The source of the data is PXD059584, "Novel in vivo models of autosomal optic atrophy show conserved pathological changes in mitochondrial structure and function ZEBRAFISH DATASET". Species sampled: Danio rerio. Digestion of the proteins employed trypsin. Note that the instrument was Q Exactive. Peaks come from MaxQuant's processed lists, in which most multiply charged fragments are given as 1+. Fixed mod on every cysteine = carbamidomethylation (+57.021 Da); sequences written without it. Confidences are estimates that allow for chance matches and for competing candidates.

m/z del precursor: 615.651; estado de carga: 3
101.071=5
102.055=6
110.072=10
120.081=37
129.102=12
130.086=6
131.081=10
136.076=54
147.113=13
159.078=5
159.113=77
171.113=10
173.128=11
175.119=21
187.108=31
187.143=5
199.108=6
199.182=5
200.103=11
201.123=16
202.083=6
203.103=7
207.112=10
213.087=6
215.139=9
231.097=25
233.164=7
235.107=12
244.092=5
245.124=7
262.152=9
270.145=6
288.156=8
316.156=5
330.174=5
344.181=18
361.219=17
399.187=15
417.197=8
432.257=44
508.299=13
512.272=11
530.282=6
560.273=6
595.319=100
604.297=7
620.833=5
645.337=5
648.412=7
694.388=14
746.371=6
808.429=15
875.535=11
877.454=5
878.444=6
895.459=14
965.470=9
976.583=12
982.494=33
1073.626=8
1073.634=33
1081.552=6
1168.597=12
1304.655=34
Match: SVTELFSVSSNVYAVSR
How sure: 99%
Also possible: none close
Mods: none; Formula: C81H129N21O28; Intensity explained: 72%; Bonds covered: 14 of 16; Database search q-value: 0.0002; From protein: Vitellogenin 3, phosvitinless isoform X1 (vtg3, A0AC58GPD5); Residues: 911-927; Measured neutral mass: 1843.931 Da; Order not shown by the fragments: S1-V2, S7-V8
Peak identities:
mz,ion
175.119,y1
262.152,y2
361.219,y3
432.257,y4
595.319,y5
694.388,y6
808.429,y7
895.459,y8
982.494,y9
1168.597,y11
187.108,b2
288.156,b3
417.197,b4
530.282,b5
245.124,y2-NH3
877.454,y8-H2O
878.444,y8-NH3
965.470,y9-NH3
270.145,b3-H2O
399.187,b4-H2O
512.272,b5-H2O
746.371,b7-H2O
159.113,a2
171.113,int(AV)
173.128,int(VT-CO)
201.123,int(VT)
202.083,int(SN)
203.103,int(TE-CO)
207.112,int(FS-CO)
213.087,int(TE-H2O)
231.097,int(TE)
235.107,int(FS)
344.181,int(TEL)
102.055,Imm-E
120.081,Imm-F
136.076,Imm-Y